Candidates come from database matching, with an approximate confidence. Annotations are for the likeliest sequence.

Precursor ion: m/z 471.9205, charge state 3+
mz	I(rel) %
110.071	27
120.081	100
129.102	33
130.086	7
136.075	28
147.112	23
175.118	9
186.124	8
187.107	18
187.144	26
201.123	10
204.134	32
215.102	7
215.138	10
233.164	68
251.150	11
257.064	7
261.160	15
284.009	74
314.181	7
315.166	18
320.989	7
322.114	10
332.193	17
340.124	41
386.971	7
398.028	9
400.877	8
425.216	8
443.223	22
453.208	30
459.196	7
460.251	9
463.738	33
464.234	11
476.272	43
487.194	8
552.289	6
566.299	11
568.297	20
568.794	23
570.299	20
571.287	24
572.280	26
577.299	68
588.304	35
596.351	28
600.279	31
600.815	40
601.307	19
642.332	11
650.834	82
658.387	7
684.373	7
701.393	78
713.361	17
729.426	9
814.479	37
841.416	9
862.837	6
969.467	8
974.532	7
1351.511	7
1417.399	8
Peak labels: H immonium (110.071) | F immonium (120.081) | y1-H2O (129.102) | y1-NH3 (130.086) | y1 (147.112) | y2-H2O (186.124) | y2-NH3 (187.107) | y2 (204.134) | a2 (233.164) | HL internal (251.150) | b2 (261.160) | y3-H2O (314.181) | y3-NH3 (315.166) | SDH-H2O internal (322.114) | y3 (332.193) | SDH internal (340.124) | y4-NH3 (443.223) | SDHL internal (453.208) | y4 (460.251) | y8++ (476.272) | FSDH internal (487.194) | y10-H2O++ (568.297) | y10-H2O++ isotope (568.794) | y5-NH3 (571.287) | a5 (572.280) | y10++ (577.299) | y5 (588.304) | b5 (600.279) | y11++ (650.834) | y6-NH3 (684.373) | y6 (701.393) | b6 (713.361) | y7 (814.479)
Candidate: LFSDHLIQQQGK
Conf.: 0.99
Runners-up: n/a
Monoisotopic mass: 1412.7412 Da; Explained intensity: 69%; Bond coverage: 10 of 11; Taxon: Homo sapiens

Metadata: Source organism: Homo sapiens. Fragmentation method: HCD.